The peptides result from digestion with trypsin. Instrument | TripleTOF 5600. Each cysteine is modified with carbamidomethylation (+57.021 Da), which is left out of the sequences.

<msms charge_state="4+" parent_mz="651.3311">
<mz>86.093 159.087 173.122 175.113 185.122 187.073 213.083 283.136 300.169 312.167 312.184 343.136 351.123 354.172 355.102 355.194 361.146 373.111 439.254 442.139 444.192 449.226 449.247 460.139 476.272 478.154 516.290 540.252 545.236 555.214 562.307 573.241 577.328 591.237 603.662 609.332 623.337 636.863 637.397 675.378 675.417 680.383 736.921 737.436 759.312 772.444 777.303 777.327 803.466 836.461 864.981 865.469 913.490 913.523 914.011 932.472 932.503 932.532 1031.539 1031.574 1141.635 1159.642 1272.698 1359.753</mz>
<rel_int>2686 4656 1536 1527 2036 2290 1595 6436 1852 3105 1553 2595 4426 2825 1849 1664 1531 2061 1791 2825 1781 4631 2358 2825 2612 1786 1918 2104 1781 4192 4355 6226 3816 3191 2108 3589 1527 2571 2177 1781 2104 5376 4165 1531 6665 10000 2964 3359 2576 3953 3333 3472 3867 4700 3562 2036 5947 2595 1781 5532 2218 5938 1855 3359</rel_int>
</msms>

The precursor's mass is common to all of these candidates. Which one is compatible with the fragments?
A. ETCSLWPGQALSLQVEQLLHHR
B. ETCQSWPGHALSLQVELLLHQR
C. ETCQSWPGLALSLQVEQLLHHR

ETCSLWPGQALSLQVEQLLHHR, candidate A. Ion matches (b and y): 20 for A, 0 for B and 13 for C.

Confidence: 99%
Assigned peaks: 300.169 LW internal; 312.184 y2; 373.111 b3-H2O; 478.154 b4; 516.290 y8 2+; 573.241 b5-H2O; 591.237 b5; 609.332 y16 3+; 636.863 y10 2+; 675.417 y5; 680.383 y11 2+; 736.921 y12 2+; 759.312 b6-H2O; 772.444 y13 2+; 777.327 b6; 803.466 y6; 836.461 y14 2+; 864.981 y15 2+; 913.490 y16 2+; 932.503 y7; 1031.574 y8; 1141.635 y9-H2O; 1159.642 y9; 1272.698 y10; 1359.753 y11